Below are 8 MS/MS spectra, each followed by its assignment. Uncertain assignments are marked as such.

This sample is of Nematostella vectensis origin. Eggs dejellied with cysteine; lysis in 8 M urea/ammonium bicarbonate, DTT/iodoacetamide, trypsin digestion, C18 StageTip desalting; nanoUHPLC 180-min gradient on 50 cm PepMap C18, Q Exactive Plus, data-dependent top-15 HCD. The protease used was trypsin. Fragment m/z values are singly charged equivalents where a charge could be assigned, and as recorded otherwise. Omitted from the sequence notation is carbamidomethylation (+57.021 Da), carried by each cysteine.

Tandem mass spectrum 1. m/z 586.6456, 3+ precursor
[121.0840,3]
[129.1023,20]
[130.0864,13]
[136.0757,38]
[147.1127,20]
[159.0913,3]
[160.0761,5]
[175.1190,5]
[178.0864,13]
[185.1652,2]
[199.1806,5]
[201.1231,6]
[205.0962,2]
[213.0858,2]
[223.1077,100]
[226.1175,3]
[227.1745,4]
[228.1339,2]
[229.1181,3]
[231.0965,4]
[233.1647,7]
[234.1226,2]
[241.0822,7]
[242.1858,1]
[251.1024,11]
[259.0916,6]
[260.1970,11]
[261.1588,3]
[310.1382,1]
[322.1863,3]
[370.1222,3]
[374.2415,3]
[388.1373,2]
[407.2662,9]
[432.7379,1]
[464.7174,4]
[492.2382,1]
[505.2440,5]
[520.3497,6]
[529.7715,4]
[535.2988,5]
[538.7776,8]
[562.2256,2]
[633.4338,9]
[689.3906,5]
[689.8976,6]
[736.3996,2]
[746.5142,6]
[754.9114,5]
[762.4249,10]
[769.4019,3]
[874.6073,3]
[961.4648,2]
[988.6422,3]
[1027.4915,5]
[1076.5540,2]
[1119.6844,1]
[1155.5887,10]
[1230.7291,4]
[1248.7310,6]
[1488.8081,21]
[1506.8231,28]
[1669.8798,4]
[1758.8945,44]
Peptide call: SYEEEMNKILLFLK with an M+1 precursor, 0.99
Calculated mass: 1755.9117 Da | Bond coverage: 13 of 13 | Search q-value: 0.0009 | Source protein: 5MP1/2-like HEAT domain-containing protein (NEMVEDRAFT_v1g43480, A7T1M1) | Organism: Nematostella vectensis
Annotated peaks:
129.10  y1-H2O
130.09  y1-NH3
136.08  imm. Y
147.11  y1
199.18  internal IL-CO
223.11  a2
227.17  internal IL
231.10  internal EE-CO
233.16  internal LF-CO
241.08  internal EE-H2O
242.19  y2-H2O
251.10  b2
259.09  internal EE
260.20  y2
261.16  internal LF
370.12  internal EEE-H2O
374.24  internal LLF
388.14  internal EEE
407.27  y3
520.35  y4
633.43  y5
689.39  y11 2+
689.90  y11 2+ iso1
746.51  y6
874.61  y7
988.64  y8
1119.68  y9
1230.73  y10-H2O
1248.73  y10
1488.81  y12-H2O
1506.82  y12
1669.88  y13

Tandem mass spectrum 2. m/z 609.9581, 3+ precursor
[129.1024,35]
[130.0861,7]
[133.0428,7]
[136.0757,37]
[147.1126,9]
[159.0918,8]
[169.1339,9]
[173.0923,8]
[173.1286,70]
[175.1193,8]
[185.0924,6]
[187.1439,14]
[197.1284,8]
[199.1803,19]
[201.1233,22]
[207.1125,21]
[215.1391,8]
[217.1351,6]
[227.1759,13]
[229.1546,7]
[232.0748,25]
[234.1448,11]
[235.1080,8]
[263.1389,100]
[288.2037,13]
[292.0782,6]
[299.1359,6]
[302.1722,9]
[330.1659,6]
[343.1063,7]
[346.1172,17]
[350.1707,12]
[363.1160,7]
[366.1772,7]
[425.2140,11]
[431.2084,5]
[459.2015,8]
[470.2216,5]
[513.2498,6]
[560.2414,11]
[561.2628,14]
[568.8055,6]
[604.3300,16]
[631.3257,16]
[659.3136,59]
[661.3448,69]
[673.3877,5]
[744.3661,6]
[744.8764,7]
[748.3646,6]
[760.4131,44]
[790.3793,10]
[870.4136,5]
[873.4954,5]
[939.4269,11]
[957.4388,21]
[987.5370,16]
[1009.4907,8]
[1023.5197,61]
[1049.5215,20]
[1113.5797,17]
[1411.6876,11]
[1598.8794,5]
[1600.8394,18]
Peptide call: SLEACMLPGQHVGVDSK, 0.80
Annotated peaks:
129.10  y1-H2O
130.09  y1-NH3
133.04  imm. C(cam)
147.11  y1
173.13  a2
201.12  b2
234.14  y2
302.17  a3
330.17  b3
363.12  internal ACM
568.81  y11 2+
604.33  y6
1023.52  y10

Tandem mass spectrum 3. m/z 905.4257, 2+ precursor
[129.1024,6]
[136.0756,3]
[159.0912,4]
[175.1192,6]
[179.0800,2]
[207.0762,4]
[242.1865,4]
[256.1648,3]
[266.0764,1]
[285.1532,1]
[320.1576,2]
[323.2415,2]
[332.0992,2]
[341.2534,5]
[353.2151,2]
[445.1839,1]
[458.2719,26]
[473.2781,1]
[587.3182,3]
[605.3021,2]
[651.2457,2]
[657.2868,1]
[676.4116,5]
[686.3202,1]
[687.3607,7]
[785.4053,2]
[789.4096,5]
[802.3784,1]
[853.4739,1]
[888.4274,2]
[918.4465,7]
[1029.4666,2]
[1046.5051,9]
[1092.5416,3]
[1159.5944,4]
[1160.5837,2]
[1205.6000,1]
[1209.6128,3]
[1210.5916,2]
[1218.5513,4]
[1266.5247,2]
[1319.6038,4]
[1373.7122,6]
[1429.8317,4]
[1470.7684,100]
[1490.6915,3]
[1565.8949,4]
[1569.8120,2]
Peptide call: [+43.0058]-YLGNCLQETTEPSVR, 0.90
Calculated mass: 1808.8363 Da | Precursor mass error: +0.3 ppm | Bond coverage: 10 of 14 | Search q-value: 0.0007 | Source protein: Uncharacterized protein (NEMVEDRAFT_v1g247512, A7SUN8) | Organism: Nematostella vectensis
Annotated peaks:
136.08  imm. Y
175.12  y1
179.08  a1
207.08  b1
285.15  internal LGN
320.16  b2
332.10  internal GNC
445.18  internal LGNC
458.27  y4
587.32  y5
651.25  b5
789.41  y7
802.38  y14 2+
918.45  y8
1029.47  y9-NH3
1046.51  y9
1159.59  y10
1319.60  y11
1490.69  y13

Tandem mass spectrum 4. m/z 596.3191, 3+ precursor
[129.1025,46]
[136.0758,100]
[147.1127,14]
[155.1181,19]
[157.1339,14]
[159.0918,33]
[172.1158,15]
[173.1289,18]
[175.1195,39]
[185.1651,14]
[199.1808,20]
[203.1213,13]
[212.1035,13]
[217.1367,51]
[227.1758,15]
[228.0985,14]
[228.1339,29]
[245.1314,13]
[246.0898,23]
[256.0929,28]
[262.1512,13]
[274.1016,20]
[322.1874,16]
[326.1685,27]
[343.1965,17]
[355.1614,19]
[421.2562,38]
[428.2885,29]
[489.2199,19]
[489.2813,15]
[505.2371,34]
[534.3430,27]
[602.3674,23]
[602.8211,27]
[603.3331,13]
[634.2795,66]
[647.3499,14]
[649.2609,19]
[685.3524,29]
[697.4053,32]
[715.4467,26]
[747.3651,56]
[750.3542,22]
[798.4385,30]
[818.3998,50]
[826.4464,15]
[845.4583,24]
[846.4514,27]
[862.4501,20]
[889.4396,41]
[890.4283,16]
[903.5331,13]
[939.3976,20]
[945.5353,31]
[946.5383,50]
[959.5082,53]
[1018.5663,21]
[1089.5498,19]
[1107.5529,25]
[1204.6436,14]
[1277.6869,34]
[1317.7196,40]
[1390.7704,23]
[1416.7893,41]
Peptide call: IIAQSGDIVAAIENESR with an M+1 precursor, 0.99
Calculated mass: 1784.9268 Da | Bond coverage: 10 of 16 | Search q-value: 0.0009 | Source protein: GMP synthase (glutamine-hydrolyzing) (NEMVEDRAFT_v1g191624, A7SNA7) | Organism: Nematostella vectensis
Annotated peaks:
175.12  y1
199.18  a2
227.18  b2
262.15  y2
505.24  y4
634.28  y5
685.35  b7
747.37  y6
798.44  b8
818.40  y7
889.44  y8

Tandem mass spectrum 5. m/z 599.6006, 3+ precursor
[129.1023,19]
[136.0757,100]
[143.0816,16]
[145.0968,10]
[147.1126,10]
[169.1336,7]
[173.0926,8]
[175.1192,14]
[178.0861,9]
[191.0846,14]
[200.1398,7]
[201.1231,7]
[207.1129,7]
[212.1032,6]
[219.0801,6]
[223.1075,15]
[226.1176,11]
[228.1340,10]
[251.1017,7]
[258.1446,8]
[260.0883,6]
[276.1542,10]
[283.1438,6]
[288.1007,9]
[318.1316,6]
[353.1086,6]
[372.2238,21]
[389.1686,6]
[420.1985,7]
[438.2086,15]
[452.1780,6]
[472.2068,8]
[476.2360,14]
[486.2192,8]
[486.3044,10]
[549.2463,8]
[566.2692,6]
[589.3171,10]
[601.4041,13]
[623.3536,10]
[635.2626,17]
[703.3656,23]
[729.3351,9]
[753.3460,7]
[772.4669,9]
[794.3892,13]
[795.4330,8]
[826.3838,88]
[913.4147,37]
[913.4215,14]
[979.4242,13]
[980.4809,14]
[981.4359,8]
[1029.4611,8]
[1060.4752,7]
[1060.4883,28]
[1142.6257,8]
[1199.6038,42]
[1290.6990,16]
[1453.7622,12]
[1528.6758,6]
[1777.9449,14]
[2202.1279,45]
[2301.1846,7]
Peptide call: YSQDGSVFSPYQHN[-17.0265]GK, 0.70
Annotated peaks:
129.10  y1-H2O
136.08  imm. Y
147.11  y1
223.11  a2
251.10  b2
260.09  internal DGS
420.20  y4-H2O
438.21  y4
549.25  y5-NH3
566.27  y5
729.34  y6
826.38  y7
913.41  y8
1060.49  y9
1528.68  y14-H2O

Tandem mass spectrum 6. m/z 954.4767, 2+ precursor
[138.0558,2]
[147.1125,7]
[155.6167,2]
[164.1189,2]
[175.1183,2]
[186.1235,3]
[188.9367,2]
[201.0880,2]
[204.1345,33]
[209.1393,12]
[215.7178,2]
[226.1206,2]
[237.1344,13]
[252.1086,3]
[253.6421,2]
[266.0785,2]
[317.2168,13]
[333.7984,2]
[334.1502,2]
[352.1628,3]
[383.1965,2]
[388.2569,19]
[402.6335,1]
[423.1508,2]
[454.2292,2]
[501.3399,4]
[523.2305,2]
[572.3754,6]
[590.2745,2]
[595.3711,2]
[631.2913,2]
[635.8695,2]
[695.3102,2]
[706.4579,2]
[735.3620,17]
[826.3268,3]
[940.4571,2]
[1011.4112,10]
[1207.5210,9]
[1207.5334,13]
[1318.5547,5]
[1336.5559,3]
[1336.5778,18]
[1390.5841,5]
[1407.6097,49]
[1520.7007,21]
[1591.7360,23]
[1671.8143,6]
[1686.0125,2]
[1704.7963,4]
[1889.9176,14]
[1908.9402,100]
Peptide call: HVN[+0.9840]GNSSEQGPVEAIAIGK, 0.98
Calculated mass: 1906.9385 Da | Precursor mass error: +0.2 ppm | Bond coverage: 12 of 18 | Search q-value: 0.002 | Source protein: Ammonium transporter (NEMVEDRAFT_v1g158535, A7RH04) | Organism: Nematostella vectensis
Annotated peaks:
147.11  y1
186.12  y2-H2O
201.09  internal EA
204.13  y2
209.14  a2
237.13  b2
317.22  y3
334.15  b3-H2O
352.16  b3
388.26  y4
501.34  y5
523.23  b5
572.38  y6
695.31  b14-H2O 2+
826.33  b8
1011.41  b10
1207.53  b12
1318.55  b13-H2O
1336.58  b13
1390.58  b14-NH3
1407.61  b14
1520.70  b15
1591.74  b16
1671.81  y17

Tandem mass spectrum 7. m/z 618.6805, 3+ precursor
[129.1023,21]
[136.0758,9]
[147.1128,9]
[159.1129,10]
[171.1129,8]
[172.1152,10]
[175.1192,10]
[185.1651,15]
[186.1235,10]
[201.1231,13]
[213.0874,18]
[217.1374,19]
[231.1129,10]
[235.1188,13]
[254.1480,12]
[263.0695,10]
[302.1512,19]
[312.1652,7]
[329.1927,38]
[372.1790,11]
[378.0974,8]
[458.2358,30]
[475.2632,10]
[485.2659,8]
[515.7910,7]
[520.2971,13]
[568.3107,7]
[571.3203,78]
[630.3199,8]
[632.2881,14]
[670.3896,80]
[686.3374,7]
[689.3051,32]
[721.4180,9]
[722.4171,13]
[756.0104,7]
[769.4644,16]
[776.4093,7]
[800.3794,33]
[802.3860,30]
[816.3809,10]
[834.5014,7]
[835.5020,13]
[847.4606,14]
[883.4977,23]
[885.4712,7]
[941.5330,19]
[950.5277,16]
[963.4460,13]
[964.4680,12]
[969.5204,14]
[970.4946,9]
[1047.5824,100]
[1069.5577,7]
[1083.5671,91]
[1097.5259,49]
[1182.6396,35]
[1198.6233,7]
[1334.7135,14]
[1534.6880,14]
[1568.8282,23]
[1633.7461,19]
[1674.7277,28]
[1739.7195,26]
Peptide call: LGIPHHASGVNVVIEGPR with an M+2 precursor, 0.99
Calculated mass: 1851.0115 Da | Bond coverage: 11 of 17 | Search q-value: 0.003 | Source protein: S-methyl-5'-thioadenosine phosphorylase (v1g214799, A7SN31) | Organism: Nematostella vectensis
Annotated peaks:
171.11  b2
175.12  y1
312.17  y3-NH3
329.19  y3
372.18  internal PHH
458.24  y4
485.27  b10 2+
520.30  y10 2+
571.32  y5
670.39  y6
769.46  y7
776.41  y15-NH3 2+
883.50  y8
941.53  a10
969.52  b10
1083.57  b11
1182.64  b12
1334.71  y13
1568.83  y15

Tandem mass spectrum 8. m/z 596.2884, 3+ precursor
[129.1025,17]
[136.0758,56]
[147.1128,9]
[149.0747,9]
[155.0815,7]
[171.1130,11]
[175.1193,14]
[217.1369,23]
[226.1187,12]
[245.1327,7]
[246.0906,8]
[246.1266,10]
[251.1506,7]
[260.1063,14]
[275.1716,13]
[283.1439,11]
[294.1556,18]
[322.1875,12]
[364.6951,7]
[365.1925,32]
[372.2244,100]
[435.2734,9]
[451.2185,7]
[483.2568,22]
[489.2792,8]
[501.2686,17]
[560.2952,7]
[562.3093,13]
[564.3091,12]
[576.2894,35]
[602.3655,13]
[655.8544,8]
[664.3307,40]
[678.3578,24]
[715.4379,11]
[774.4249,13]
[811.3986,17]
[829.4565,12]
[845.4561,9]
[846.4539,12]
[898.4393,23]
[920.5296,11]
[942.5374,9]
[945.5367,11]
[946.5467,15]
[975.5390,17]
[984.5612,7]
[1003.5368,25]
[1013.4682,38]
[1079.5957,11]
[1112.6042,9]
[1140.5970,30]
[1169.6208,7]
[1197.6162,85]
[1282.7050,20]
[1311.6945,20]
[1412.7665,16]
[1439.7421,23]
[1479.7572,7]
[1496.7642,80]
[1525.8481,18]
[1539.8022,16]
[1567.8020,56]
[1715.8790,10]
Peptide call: [+43.0058]-IHAPNPTDGYNEIFR, 0.85
Calculated mass: 1785.8434 Da | Precursor mass error: -0.0 ppm | Bond coverage: 10 of 14 | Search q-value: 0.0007 | Source protein: Uncharacterized protein (NEMVEDRAFT_v1g243058, A7S5T2) | Organism: Nematostella vectensis
Annotated peaks:
129.10  a1
136.08  imm. Y
175.12  y1
294.16  b2
322.19  y2
365.19  b3
435.27  y3
564.31  y4
576.29  b5
678.36  y5
898.44  y7
1013.47  y8